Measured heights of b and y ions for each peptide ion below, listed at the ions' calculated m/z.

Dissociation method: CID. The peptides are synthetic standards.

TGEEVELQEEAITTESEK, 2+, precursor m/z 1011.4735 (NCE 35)
363.19 10 y3
417.16 5 b4
492.23 10 y4
516.23 9 b5
568.77 1 y10²⁺
593.28 22 y5
632.80 2 y11²⁺
645.27 9 b6
689.34 1 y12²⁺
694.33 100 y6
758.36 17 b7
803.40 3 y14²⁺
807.41 40 y7
878.45 40 y8
886.42 16 b8
932.44 3 y16²⁺
1136.53 49 y10
1144.50 19 b10
1215.54 24 b11
1264.59 48 y11
1328.62 52 b12
1377.67 36 y12
1429.67 7 b13
1506.72 37 y13
1530.72 3 b14
1605.79 6 y14
1659.76 4 b15
1734.83 1 y15
1875.83 2 b17

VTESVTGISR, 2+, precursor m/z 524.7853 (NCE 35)
175.12 8 y1
201.12 17 b2
262.15 40 y2
330.17 3 b3
375.24 8 y3
417.20 13 b4
424.73 6 y8²⁺
432.26 86 y4
475.25 15 y9²⁺
516.27 58 b5
533.30 100 y5
617.31 13 b6
632.37 18 y6
674.34 3 b7
719.40 34 y7
787.42 9 b8
848.45 57 y8
874.45 6 b9
949.49 5 y9

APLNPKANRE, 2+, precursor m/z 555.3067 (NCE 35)
169.10 3 b2
282.18 5 b3
304.16 2 y2
309.17 5 y5²⁺
311.19 3 b6²⁺
357.70 10 y6²⁺
396.22 23 b4
414.72 32 y7²⁺
418.20 7 y3
471.26 28 y8²⁺
481.78 15 b9²⁺
489.24 17 y4
493.28 5 b5
519.79 67 y9²⁺
617.34 12 y5
621.37 5 b6
692.41 3 b7
714.39 100 y6
806.45 2 b8
828.43 33 y7
941.52 12 y8

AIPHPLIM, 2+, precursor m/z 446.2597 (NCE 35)
150.06 9 y1
185.13 26 b2
263.14 2 y2
354.20 18 y6²⁺
371.73 5 b7²⁺
410.74 2 y7²⁺
419.24 5 b4
473.28 4 y4
629.38 4 b6
707.39 100 y6
742.46 29 b7

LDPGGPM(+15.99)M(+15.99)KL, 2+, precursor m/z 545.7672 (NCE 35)
229.12 1 b2
431.71 100 y8²⁺
480.22 3 b9²⁺
489.23 3 y9²⁺
537.27 4 b6
862.42 4 y8

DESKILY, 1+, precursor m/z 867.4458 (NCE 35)
332.11 5 b3
460.20 24 b4
536.34 3 y4
573.29 72 b5
623.38 17 y5
686.37 100 b6
752.42 8 y6

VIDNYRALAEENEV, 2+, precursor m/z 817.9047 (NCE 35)
328.19 1 b3
361.17 4 y3
442.23 2 b4
473.26 2 b8²⁺
490.21 7 y4
573.30 11 b10²⁺
597.29 2 y10²⁺
605.29 3 b5
619.26 13 y5
637.82 4 b11²⁺
654.31 3 y11²⁺
690.29 21 y6
694.84 13 b12²⁺
711.83 52 y12²⁺
759.37 100 b13²⁺
761.39 18 b6
768.37 3 y13²⁺
803.38 3 y7
832.43 9 b7
874.42 7 y8
945.52 47 b8
1016.55 37 b9
1030.52 5 y9
1145.59 36 b10
1193.58 3 y10
1274.64 16 b11
1307.62 2 y11
1388.68 4 b12
1422.65 3 y12

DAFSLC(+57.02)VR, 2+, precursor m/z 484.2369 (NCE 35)
175.12 11 y1
187.07 15 b2
274.19 8 y2
334.14 33 b3
391.20 100 y6²⁺
421.17 19 b4
426.72 2 y7²⁺
434.22 60 y3
534.26 14 b5
547.30 31 y4
634.33 90 y5
694.29 4 b6
781.40 49 y6
793.35 14 b7

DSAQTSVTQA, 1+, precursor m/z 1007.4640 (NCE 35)
402.16 2 b4
503.21 13 b5
505.26 10 y5
590.24 12 b6
606.31 19 y6
689.31 71 b7
734.37 13 y7
790.36 54 b8
805.41 8 y8
918.42 100 b9

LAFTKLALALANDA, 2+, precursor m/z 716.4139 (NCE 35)
319.12 11 y3
332.20 1 b3
373.23 6 b7²⁺
390.16 38 y4
433.24 3 b4
500.30 2 y10²⁺
503.25 61 y5
521.84 7 b10²⁺
550.82 1 y11²⁺
557.36 15 b11²⁺
561.34 11 b5
574.28 58 y6
614.38 8 b12²⁺
624.35 25 y12²⁺
659.87 8 y13²⁺
671.89 57 b13²⁺
674.42 21 b6
687.37 44 y7
745.46 53 b7
758.40 11 y8
858.54 96 b8
871.49 14 y9
929.58 95 b9
999.58 5 y10
1042.67 100 b10
1100.63 4 y11
1113.70 32 b11
1227.75 3 b12
1247.70 2 y12

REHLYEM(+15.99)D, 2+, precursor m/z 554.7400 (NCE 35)
268.65 2 b4²⁺
281.08 17 y2
286.15 6 b2
350.18 4 b5²⁺
410.12 9 y3
414.70 19 b6²⁺
423.21 18 b3
476.69 7 y7²⁺
488.22 100 b7²⁺
536.29 74 b4
573.19 22 y4
686.27 11 y5
699.36 46 b5
823.33 6 y6
828.40 28 b6

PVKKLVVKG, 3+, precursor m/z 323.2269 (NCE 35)
197.13 16 b2
201.64 6 y4²⁺
204.13 15 y2
227.16 57 b4²⁺
258.18 18 y5²⁺
283.70 47 b5²⁺
303.20 43 y3
333.24 15 b6²⁺
382.77 18 b7²⁺
386.28 74 y7²⁺
402.27 49 y4
435.81 100 y8²⁺
446.82 11 b8²⁺
453.32 10 b4
515.36 25 y5
566.40 4 b5
643.45 9 y6

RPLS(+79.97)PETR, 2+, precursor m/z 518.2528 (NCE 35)
175.12 20 y1
254.16 30 b2
276.17 28 y2
316.15 2 b5²⁺
335.13 18 y5²⁺
367.25 5 b3
380.67 3 b6²⁺
391.68 9 y6²⁺
405.21 100 y3
431.20 4 b7²⁺
440.20 33 y7²⁺
502.26 33 y4
534.24 13 b4
631.30 2 b5
669.26 22 y5
760.34 14 b6
782.34 21 y6
861.39 6 b7
879.40 3 y7